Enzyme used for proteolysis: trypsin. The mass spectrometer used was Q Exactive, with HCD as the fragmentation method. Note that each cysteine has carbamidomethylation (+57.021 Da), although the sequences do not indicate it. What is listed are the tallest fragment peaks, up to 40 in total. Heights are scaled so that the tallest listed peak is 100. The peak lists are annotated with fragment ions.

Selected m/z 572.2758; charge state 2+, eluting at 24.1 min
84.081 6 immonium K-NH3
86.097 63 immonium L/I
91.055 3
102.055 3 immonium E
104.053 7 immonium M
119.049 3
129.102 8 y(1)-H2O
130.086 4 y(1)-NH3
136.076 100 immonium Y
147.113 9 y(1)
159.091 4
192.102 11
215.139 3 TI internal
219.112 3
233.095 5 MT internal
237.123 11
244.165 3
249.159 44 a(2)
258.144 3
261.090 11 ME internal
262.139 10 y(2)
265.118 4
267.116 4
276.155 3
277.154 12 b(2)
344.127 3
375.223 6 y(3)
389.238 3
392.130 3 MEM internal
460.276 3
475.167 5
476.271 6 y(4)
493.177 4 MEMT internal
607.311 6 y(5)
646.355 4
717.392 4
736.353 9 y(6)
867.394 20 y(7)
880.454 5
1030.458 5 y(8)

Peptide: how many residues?
A total of 9 residues.

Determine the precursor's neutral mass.
1142.537 Da. Working: subtract the proton mass 1.00728 from the m/z, then multiply by 2.

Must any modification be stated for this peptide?
Nope.

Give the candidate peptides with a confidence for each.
{"LYMEMTIDK": "very strong"}

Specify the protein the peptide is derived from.
DNA-directed RNA polymerase subunit alpha (rpoA, A3DJK1, Acetivibrio thermocellus), residues 136 to 144.